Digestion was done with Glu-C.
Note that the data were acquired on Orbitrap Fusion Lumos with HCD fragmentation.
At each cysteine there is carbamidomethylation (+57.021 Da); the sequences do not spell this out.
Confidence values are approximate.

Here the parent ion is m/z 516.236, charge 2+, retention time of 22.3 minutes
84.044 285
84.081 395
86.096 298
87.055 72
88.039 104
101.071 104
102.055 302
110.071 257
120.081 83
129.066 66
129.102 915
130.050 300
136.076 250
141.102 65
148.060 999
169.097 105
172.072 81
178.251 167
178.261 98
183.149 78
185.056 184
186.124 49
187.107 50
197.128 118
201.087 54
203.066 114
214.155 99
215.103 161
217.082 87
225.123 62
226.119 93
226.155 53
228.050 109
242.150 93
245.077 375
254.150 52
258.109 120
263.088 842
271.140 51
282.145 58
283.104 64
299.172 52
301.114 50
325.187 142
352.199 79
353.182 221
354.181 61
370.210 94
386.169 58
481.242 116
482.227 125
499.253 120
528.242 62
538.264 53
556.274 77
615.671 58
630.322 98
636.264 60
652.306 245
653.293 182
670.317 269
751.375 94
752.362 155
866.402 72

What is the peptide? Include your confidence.
QLGAEGNVDE 99%

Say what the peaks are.
y1+ +E	148.060
y2+ +D	263.088
b2+ +QL	242.150
b3+ +G	299.172
b4+ +A	370.210
b5+ +E	499.253
b6+ +G	556.274
b7+ +N	670.317
y1-H2O+	130.050
y2-H2O+	245.077
b2-NH3+	225.123
b3-NH3+	282.145
b4-H2O+	352.199
b4-NH3+	353.182
b5-H2O+	481.242
b5-NH3+	482.227
b6-H2O+	538.264
b7-H2O+	652.306
b7-NH3+	653.293
b8-H2O+	751.375
b8-NH3+	752.362
b9-H2O+	866.402
a1+	101.071
a2+	214.155
int(GA)	129.066
int(GN)	172.072
int(VD-CO)	187.107
int(AE)	201.087
int(VD)	215.103
int(GAE)	258.109
int(GNV)	271.140
int(EGN-H2O)	283.104
int(EGN)	301.114
int(GNVD)	386.169
Imm-E-H2O	84.044
Imm-L/I	86.096
Imm-N	87.055
Imm-D	88.039
Imm-E	102.055

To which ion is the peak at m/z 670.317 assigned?
m/z 670.317 represents b7+, namely the first 7 residues (QLGAEGN), charge 1+.

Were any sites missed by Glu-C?
1; cleavage was missed after E5.

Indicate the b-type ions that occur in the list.
b2, b3, b4, b5, b6 and b7.